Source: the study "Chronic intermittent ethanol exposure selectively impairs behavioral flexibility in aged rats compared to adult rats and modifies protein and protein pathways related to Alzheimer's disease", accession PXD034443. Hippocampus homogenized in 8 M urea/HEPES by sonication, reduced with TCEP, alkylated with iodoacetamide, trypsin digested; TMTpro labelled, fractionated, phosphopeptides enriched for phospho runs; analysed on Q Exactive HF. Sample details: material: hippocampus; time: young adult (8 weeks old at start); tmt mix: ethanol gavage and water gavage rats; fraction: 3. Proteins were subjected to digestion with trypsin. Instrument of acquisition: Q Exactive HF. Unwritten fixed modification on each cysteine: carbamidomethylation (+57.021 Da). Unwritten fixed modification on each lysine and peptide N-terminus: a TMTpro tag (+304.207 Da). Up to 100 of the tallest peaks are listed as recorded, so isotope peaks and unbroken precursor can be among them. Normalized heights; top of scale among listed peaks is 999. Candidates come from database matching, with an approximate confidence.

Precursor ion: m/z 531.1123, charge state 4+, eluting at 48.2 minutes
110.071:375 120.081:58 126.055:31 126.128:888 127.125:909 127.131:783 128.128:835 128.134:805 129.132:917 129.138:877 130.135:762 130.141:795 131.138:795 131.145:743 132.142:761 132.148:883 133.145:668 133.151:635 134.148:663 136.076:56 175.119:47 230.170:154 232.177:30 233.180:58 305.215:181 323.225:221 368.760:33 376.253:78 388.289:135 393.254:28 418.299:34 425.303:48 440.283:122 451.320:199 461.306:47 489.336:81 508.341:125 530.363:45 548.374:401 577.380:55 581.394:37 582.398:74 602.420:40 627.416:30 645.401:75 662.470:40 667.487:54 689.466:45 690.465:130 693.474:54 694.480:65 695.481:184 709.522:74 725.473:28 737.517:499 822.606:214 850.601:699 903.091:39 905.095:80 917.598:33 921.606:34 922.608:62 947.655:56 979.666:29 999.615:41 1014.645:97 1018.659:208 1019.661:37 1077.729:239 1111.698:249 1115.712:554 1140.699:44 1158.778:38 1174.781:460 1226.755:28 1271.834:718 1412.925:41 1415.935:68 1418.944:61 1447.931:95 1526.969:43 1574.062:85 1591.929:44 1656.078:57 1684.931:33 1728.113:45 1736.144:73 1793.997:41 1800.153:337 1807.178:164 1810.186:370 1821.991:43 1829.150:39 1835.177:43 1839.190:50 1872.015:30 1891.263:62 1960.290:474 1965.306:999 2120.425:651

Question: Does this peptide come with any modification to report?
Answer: No modification to report.

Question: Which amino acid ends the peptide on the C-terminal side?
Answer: It is lysine (K).

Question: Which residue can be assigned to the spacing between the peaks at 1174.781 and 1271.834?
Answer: Delta = 97.053; match: proline (P) (residue mass 97.053).

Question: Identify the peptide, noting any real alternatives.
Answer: KIPPPKPK [0.99]

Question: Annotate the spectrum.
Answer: 126.13 [reporter ion] | 127.13 [reporter ion] | 127.13 [reporter ion] | 128.13 [reporter ion] | 128.13 [reporter ion] | 129.13 [reporter ion] | 129.14 [reporter ion] | 130.14 [reporter ion] | 130.14 [reporter ion] | 131.14 [reporter ion] | 131.15 [reporter ion] | 132.14 [reporter ion] | 132.15 [reporter ion] | 133.15 [reporter ion] | 133.15 [reporter ion] | 134.15 [reporter ion] | 305.22 [tag ion] | 451.32 [y_1] | 530.36 [y_2-H2O] | 548.37 [y_2] | 627.42 [int PPK] | 709.52 [a_1] | 737.52 [b_1] | 822.61 [a_2] | 850.60 [b_2] | 947.66 [b_3] | 1077.73 [y_4] | 1174.78 [y_5] | 1271.83 [y_6] | 1574.06 [b_6]

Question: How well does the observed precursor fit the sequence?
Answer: The m/z calculates to 531.1121, so the error is +0.4 ppm.